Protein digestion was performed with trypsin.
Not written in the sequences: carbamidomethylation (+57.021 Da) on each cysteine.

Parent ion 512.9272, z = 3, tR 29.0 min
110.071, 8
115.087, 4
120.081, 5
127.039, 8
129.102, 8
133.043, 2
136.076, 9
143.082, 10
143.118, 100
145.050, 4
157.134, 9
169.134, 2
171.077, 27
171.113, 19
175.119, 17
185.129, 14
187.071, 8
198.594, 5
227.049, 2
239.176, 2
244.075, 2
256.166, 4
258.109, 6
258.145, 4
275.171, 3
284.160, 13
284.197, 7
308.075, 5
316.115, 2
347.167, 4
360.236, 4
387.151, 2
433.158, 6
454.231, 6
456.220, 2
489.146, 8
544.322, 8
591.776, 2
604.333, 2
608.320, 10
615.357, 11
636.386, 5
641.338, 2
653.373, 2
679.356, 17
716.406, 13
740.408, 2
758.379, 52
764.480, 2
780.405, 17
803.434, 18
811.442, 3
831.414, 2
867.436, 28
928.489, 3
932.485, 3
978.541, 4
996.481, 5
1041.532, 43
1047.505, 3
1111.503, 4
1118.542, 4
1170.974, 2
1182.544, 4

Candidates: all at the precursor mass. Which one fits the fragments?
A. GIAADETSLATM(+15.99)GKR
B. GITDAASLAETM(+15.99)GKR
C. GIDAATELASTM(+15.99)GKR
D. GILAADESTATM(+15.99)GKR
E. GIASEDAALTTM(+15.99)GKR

D fits best. The matched b and y ions number 5 for A, 4 for B, 4 for C, 12 for D and 4 for E.

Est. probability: 0.99
Identified fragments:
a2	143.118
b2	171.113
y1	175.119
internal LAA	256.166
internal AAD	258.109
b3	284.197
internal ADE	316.115
y3	360.236
internal AADE	387.151
internal DEST	433.158
y5-CH4SO	544.322
y11++	591.776
y5	608.320
y6-CH4SO	615.357
y6	679.356
y7-CH4SO	716.406
y7	780.405
y8-CH4SO	803.434
y8	867.436
y9-CH4SO	932.485
y9	996.481
y10-CH4SO	1047.505
y10	1111.503
y11-CH4SO	1118.542
y11	1182.544